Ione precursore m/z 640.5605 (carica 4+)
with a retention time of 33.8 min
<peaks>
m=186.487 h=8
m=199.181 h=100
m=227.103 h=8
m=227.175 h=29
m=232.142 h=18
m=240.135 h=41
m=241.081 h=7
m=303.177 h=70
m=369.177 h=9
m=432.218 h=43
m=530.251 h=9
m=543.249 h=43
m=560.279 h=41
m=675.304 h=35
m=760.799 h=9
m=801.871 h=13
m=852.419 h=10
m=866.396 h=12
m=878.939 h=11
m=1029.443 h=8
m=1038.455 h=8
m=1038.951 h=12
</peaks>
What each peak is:
m/z 199.18: a2
m/z 227.10: internal PE
m/z 227.18: b2
m/z 232.14: y2
m/z 303.18: y3
m/z 432.22: y4
m/z 543.25: y5-NH3
m/z 560.28: y5
m/z 675.30: y6
m/z 801.87: y14++
m/z 866.40: y15++
m/z 1029.44: y18-H2O++
m/z 1038.46: y18++
m/z 1038.95: y18++ isotope
Best candidate: LIEKESQESLRSPEEEDQEAGR
ID confidence: probable
Monoisotopic mass: 2558.2096 Da | Mass error: +1.3 ppm | Share of listed intensity explained: 81% | Cleavages seen: 9 of 21 | Source protein: Nestin (Nes, P21263) | Observed mass: 2558.213 Da | Stretches of unproven order: E3-K4, E5-Q7, S9-E16, G21-R22

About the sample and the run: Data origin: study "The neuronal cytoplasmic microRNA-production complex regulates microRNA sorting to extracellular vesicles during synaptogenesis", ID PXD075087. The sample comes from Rattus norvegicus. Sample details: material: primary embryonic neurons; time: 7 days in vitro; treatment: TRBP antibody immunoprecipitation. Digest: trypsin. Which instrument? Q Exactive Plus.